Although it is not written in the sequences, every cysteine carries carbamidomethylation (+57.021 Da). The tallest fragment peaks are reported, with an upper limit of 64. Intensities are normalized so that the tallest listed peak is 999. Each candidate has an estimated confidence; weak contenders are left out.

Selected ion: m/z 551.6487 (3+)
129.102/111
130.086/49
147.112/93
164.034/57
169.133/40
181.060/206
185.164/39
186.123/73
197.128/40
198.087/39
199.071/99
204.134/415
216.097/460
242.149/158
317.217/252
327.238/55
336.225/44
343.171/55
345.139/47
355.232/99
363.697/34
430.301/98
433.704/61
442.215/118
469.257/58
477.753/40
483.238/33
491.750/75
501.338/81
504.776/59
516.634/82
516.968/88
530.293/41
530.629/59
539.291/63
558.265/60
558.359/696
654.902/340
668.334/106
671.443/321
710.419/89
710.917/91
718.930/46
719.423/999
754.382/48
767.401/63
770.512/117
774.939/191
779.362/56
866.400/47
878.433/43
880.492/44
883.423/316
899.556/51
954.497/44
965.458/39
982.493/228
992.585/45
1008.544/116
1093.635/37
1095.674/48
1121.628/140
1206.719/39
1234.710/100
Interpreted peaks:
147.112  y1+
204.134  y2+
317.217  y3+
430.301  y4+
501.338  y5+
558.359  y6+
671.443  y7+
336.225  y7++
770.512  y8+
899.556  y9+
1095.674  y11+
654.902  y13++
719.423  y14++
216.097  b2+
345.139  b3+
558.265  b5+
754.382  b7+
883.423  b8+
442.215  b8++
982.493  b9+
491.750  b9++
129.102  y1-H2O+
130.086  y1-NH3+
186.123  y2-H2O+
710.419  y14-H2O++
774.939  y15-NH3++
198.087  b2-H2O+
199.071  b2-NH3+
866.400  b8-NH3+
433.704  b8-NH3++
965.458  b9-NH3+
483.238  b9-NH3++
539.291  b10-H2O++
954.497  a9+
169.133  int PV-CO
197.128  int PV
242.149  int IGA
343.171  int EGR
355.232  int IGAL
710.917  y14-H2O++ isotope
Assignment: SQEGRPVQ[Deamidated]VIGALIGK (0.99)
Mods: deamidation on Q8; Calculated mass: 1651.9257 Da; Precursor mass error: -0.9 ppm; Share of listed intensity explained: 79%; Bonds covered: 12 of 15; Source protein: COP9 signalosome complex subunit 6 (COPS6, Q7L5N1); Stretches of unproven order: S1-Q2, G4-R5, P6-V7

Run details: The biological source of the sample is Homo sapiens. The peptides come from proteins digested with trypsin. Method used for fragmentation: HCD.